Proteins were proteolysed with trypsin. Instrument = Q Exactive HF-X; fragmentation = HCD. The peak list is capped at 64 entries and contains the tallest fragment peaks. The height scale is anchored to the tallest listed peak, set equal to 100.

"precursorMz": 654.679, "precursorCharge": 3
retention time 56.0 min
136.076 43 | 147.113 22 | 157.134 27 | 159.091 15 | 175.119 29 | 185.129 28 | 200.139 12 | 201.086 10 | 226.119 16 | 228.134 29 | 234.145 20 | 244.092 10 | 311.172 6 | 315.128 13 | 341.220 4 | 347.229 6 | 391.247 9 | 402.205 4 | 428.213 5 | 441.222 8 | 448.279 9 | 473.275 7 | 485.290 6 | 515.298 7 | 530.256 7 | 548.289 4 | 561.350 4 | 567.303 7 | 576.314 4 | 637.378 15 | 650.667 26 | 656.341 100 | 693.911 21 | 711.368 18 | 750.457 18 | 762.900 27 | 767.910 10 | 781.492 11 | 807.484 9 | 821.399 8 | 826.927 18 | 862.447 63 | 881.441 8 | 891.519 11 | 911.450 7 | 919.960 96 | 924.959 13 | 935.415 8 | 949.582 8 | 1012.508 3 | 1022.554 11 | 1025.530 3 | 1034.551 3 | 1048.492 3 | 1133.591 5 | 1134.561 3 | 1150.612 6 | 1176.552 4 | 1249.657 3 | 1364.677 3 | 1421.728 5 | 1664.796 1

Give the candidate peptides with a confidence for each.
1) IAENLGDVQMSDKITISK (99%)

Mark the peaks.
y1: 147.113
a2: 157.134
b2: 185.129
y2: 234.145
internal-AEN: 315.128
y3: 347.229
b4: 428.213
y4: 448.279
y13++: 711.368
y14++: 767.910
y8: 891.519
y9: 1022.554
y10-NH3: 1133.591
y10: 1150.612
y13: 1421.728

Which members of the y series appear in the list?
y1, y2, y3, y4, y8, y9, y10, y13 and y14.

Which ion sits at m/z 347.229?
That peak, m/z 347.229, is y3: the last 3 residues (ISK), charge 1+.